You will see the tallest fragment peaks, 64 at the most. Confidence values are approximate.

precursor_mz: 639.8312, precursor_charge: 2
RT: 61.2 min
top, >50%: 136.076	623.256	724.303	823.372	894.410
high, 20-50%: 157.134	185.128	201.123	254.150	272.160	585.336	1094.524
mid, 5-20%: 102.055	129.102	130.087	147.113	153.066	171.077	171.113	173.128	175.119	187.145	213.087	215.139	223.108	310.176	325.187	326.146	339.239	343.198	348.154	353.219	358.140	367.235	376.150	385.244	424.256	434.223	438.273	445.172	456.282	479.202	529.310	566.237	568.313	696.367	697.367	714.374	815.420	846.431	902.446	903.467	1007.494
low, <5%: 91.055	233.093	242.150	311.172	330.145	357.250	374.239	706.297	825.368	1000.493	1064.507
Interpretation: ALSIAVTGSGSC[+57.0215]R
P(correct): 99%
Chemical formula: C51H91N17O19S
Theoretical neutral mass: 1277.6398 Da
Precursor error: +6.3 ppm
Matched intensity: 59%
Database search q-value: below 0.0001
Taxon: Mus musculus
Measured neutral mass: 1277.648 Da
Matched peaks: y1 175.12; y4 479.20; y5 566.24; y6 623.26; y7 724.30; y8 823.37; y9 894.41; y10 1007.49; y11 1094.52; b2 185.13; b3 272.16; b4 385.24; b5 456.28; y7-H2O 706.30; b3-H2O 254.15; b4-H2O 367.24; b5-H2O 438.27; a2 157.13; a4 357.25; internal AV 171.11; internal LS-CO 173.13; internal LS 201.12

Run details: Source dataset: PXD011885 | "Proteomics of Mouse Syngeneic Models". The specimen is from Mus musculus. Conditions of this sample: strain: LLCsr; tumor type: lung cancer; extract: membrane-enriched fraction. Digested with trypsin. Instrument: Q Exactive, HCD.